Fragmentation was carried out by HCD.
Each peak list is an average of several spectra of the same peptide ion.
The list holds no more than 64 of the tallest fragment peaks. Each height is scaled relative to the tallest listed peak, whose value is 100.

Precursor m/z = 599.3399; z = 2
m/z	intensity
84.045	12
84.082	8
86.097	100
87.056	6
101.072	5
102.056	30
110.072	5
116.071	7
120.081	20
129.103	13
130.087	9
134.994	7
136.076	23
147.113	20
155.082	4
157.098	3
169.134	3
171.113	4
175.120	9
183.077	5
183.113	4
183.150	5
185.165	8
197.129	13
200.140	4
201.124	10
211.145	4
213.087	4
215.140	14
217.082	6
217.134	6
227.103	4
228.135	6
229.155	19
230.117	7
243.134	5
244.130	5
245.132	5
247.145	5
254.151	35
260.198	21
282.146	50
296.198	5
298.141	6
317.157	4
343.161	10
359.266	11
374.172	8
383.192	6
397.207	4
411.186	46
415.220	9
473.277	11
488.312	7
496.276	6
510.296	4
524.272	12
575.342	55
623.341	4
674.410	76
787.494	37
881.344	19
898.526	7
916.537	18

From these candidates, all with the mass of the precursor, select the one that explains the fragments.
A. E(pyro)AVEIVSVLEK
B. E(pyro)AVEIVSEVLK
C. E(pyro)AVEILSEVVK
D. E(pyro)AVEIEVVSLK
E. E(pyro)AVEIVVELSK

B
Matched b and y ions per candidate: 11 for A, 13 for B, 8 for C, 9 for D and 10 for E.

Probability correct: 99%
Peak annotations:
a1	84.045
imm. K-NH3	84.082
imm. L/I	86.097
imm. E	102.056
y1-H2O	129.103
y1-NH3	130.087
y1	147.113
a2	155.082
int AV	171.113
b2	183.077
int EI-CO	215.140
int SE	217.082
int EI	243.134
a3	254.151
y2	260.198
b3	282.146
y3	359.266
a4	383.192
b4	411.186
int VSEV	415.220
y4	488.312
a5	496.276
b5	524.272
y5	575.342
b6	623.341
y6	674.410
y7	787.494
y8-H2O	898.526
y8	916.537